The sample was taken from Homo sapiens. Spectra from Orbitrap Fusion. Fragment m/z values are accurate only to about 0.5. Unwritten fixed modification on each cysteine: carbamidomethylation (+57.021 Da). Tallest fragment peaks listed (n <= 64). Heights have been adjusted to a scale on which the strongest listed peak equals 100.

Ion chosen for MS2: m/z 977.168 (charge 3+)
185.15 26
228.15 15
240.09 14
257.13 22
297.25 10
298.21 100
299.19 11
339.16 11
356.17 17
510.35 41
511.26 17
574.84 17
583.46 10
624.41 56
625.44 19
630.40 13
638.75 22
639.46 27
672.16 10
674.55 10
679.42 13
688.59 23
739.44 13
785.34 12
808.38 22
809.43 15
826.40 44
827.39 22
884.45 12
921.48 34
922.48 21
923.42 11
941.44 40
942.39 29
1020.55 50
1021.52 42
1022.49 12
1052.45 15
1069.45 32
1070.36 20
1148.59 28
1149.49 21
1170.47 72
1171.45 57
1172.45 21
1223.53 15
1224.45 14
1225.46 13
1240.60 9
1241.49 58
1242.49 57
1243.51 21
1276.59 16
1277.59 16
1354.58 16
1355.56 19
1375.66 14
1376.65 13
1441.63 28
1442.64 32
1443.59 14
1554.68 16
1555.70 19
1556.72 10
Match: K(+8)PSETQELVQQVLSLATQDSDNPDLR(+10)
Assignment confidence: secure, 99%
Modifications: a heavy SILAC label on K1 and a heavy SILAC label on R26
Theoretical neutral mass: 2928.4795 Da
Bond coverage: 20 of 25
Peak labels:
185.15  y1
298.21  y2
510.35  y4
624.41  y5
739.44  y6
826.40  y7
941.44  y8
1069.45  y9
1170.47  y10
1241.49  y11
1354.58  y12
1441.63  y13
1554.68  y14
1240.60  y22²⁺
679.42  b6
808.38  b7
921.48  b8
1020.55  b9
1148.59  b10
574.84  b10²⁺
1276.59  b11
638.75  b11²⁺
1375.66  b12
688.59  b12²⁺
1223.53  y11-H2O
511.26  y4 isotope
625.44  y5 isotope
809.43  b7 isotope
922.48  b8 isotope
942.39  y8 isotope
1070.36  y9 isotope
1149.49  b10 isotope
1171.45  y10 isotope
1224.45  y11-H2O isotope
1242.49  y11 isotope
1376.65  b12 isotope
1555.70  y14 isotope